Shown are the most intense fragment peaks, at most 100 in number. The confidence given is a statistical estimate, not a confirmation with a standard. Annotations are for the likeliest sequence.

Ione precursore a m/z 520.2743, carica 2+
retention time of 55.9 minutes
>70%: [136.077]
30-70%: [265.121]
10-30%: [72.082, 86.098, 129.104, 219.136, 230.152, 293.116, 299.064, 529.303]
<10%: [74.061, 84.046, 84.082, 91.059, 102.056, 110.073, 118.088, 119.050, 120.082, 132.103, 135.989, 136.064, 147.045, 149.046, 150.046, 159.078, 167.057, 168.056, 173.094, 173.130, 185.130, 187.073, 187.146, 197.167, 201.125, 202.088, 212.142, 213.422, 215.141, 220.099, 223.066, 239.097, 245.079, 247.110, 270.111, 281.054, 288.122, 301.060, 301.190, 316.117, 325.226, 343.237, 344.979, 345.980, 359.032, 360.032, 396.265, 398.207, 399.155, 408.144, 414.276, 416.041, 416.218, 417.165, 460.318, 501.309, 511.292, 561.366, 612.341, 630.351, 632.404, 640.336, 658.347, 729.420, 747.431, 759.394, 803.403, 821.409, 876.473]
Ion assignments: y1 at 118.088, y2 at 219.136, y4 at 460.318, y5 at 561.366, y6 at 632.404, y7 at 747.431, y8 at 876.473, b2 at 293.116, b3 at 408.144, b7 at 821.409, y2-18 at 201.125, y7-18 at 729.420, b7-18 at 803.403, a2 at 265.121, internal DA-28 at 159.078, internal AT at 173.094, internal DA at 187.073, internal IT-28 at 187.146, internal TK-18 at 212.142, internal IT at 215.141, internal TK at 230.152, internal ED at 245.079, internal DAT-18 at 270.111, internal DAT at 288.122, internal ATK at 301.190, internal EDA at 316.117, internal TKI-18 at 325.226, internal TKI at 343.237, internal ATKI at 414.276, internal DATK at 416.218, internal EDAT at 417.165, Imm-V at 72.082, Imm-T at 74.061, Imm-E-18 at 84.046, Imm-K-17 at 84.082, Imm-L/I at 86.098, Imm-E at 102.056, Imm-Y at 136.077
Suggested sequence: YEDATKITV - 99%
PTMs: none; Calculated monoisotopic mass: 1038.5233 Da; Error: +10.3 ppm; Intensity explained: 66%; Taxon: Homo sapiens; Observed mass: 1038.534 Da

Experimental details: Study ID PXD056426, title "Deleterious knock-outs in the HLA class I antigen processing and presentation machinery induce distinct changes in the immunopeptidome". The sample was prepared from Homo sapiens. The sample: strain: HAP1; material: cultured cells; extract: HLA class I immunopeptides (W6/32 immunoprecipitation). Digestion enzyme: none used. Fragmentation by HCD; spectra measured on Q Exactive HF.